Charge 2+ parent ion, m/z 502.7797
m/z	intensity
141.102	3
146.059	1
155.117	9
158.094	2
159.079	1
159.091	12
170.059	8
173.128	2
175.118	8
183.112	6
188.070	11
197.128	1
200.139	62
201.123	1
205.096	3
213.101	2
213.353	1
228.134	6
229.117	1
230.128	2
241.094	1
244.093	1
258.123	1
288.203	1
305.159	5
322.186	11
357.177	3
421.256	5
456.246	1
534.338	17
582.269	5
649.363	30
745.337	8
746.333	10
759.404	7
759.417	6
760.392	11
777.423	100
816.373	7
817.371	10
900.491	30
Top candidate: NIQDLVFR
Conf.: confident, 99%
Modified residues: none
Molecular formula: C45H73N13O13
Monoisotopic mass: 1003.5451 Da
Precursor mass error: -0.2 ppm
Share of listed intensity explained: 66%
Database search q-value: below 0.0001
Source protein: Mediator of RNA polymerase II transcription subunit 14 (MED14, O60244)
Residues: 594-601
Observed mass: 1003.545 Da
Residues whose order the peaks leave open: N1-I2
Assigned peaks: y1 = 175.118, y2 = 322.186, y3 = 421.256, y4 = 534.338, y5 = 649.363, y6 = 777.423, b2 = 228.134, y1-NH3 = 158.094, y2-NH3 = 305.159, y6-H2O = 759.417, y6-NH3 = 760.392, a2 = 200.139, internal-DL-CO = 201.123, internal-DL = 229.117, internal-QD = 244.093, internal-IQD = 357.177, internal-QDLV = 456.246

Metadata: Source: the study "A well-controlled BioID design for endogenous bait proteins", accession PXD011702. Derived from Homo sapiens. HCT116 cells, doxorubicin 1 µM and biotin 50 µM for 24 h, RIPA lysis, streptavidin bead enrichment of biotinylated proteins, on-bead trypsin digestion, label-free LC-MS/MS on Q Exactive (HCD). Cleaved with trypsin. The experiment used Q Exactive as its mass spectrometer. Processing: isotope clusters collapsed and converted to charge 1; other peaks left as measured.